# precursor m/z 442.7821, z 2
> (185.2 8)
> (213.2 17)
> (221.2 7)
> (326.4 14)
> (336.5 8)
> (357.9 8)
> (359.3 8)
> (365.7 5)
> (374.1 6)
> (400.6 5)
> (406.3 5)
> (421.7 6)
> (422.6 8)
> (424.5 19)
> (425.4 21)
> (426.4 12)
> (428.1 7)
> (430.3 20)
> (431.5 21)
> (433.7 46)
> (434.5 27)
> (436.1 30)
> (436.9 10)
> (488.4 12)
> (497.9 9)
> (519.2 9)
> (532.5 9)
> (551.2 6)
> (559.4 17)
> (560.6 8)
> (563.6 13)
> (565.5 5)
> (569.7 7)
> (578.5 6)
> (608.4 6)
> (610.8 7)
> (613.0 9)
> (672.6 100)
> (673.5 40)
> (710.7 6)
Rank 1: LVIAEALR, 98%
Monoisotopic mass: 883.5491 Da; Intensity explained: 46%; Bonds covered: 5 of 7; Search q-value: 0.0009
Ions assigned:
  185.2 a2+
  213.2 b2+
  326.4 b3+
  359.3 y3+
  433.7 p-H2O++
  488.4 y4+
  559.4 y5+
  672.6 y6+
  673.5 y6+ isotope
  710.7 b7+

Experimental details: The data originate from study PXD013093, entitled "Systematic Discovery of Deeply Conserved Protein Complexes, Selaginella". The specimen is from Selaginella moellendorffii. The sample: run type: fraction series; material: green tissue; extract: native protein extract, size exclusion chromatography; fraction: SEC fraction 12. Protein cleavage by trypsin. Acquisition instrument: Orbitrap Fusion Lumos. Fragments were measured at unit resolution, so match them within 0.5 m/z.